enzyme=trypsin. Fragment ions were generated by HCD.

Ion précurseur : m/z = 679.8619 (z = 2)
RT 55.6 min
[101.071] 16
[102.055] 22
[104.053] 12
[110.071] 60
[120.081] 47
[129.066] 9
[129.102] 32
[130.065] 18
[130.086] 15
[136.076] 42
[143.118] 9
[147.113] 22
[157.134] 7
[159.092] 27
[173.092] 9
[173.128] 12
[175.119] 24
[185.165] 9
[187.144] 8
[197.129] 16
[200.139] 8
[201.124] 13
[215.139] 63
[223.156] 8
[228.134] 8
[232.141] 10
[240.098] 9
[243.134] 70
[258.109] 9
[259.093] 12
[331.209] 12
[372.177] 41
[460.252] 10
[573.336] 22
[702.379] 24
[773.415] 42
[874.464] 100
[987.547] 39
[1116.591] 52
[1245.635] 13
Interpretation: IEEITAEIEVGR (99%)
Measured neutral mass: 1357.709 Da; Order not shown by the fragments: none
Peak assignments:
  102.055 imm E
  173.092 int. TA
  175.119 y1
  215.139 a2
  232.141 y2
  243.134 b2
  259.093 int. EE
  331.209 y3
  372.177 b3
  460.252 y4
  573.336 y5
  702.379 y6
  773.415 y7
  874.464 y8
  987.547 y9
  1116.591 y10
  1245.635 y11